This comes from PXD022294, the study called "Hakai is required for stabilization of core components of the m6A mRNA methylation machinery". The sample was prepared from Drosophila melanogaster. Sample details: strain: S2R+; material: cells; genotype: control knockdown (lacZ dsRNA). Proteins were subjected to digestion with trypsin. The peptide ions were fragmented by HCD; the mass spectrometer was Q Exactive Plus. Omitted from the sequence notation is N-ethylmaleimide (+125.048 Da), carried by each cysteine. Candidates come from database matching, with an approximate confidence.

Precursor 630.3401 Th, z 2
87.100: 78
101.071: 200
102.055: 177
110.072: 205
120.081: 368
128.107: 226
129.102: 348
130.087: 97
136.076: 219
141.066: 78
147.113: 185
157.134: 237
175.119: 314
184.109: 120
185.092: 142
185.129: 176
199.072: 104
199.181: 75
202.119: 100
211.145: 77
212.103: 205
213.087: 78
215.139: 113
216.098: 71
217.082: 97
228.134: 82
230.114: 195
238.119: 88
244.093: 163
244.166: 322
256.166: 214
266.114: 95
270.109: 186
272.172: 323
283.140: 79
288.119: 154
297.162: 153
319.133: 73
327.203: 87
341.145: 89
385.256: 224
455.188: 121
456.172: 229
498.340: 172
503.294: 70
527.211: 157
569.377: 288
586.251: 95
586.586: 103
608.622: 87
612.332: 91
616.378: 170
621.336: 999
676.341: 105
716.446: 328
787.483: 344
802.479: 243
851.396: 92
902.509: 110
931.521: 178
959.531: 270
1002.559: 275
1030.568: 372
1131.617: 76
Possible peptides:
1. QTAGDAFALLPR 0.99
Modifications: none | Chemical formula: C56H90N16O17 | Precursor mass error: -1.1 ppm | Backbone bonds with an ion: 11 of 11 | Species: Drosophila melanogaster | Measured neutral mass: 1258.666 Da | Order not fixed by the main ion series: none
Fragment annotation:
| m/z | ion |
|---|---|
| 101.071 | a1 |
| 120.081 | imm F |
| 157.134 | internal AL-CO |
| 175.119 | y1 |
| 185.129 | internal AL |
| 202.119 | a2 |
| 211.145 | internal LP |
| 212.103 | b2-H2O |
| 213.087 | b2-NH3 |
| 230.114 | b2 |
| 244.093 | internal AGD |
| 272.172 | y2 |
| 283.140 | b3-H2O |
| 341.145 | b4-NH3 |
| 385.256 | y3 |
| 455.188 | b5-H2O |
| 456.172 | b5-NH3 |
| 498.340 | y4 |
| 527.211 | b6-NH3 |
| 569.377 | y5 |
| 621.336 | p-H2O++ |
| 716.446 | y6 |
| 787.483 | y7 |
| 902.509 | y8 |
| 959.531 | y9 |
| 1030.568 | y10 |
| 1131.617 | y11 |
Apparently also in the isolation window: AAIAESVLNLTR, charge 2, m/z 629.36; its peaks: b3 256.166, b4 327.203, y4 503.294, y5 616.378, y7 802.479, y8 931.521, y9 1002.559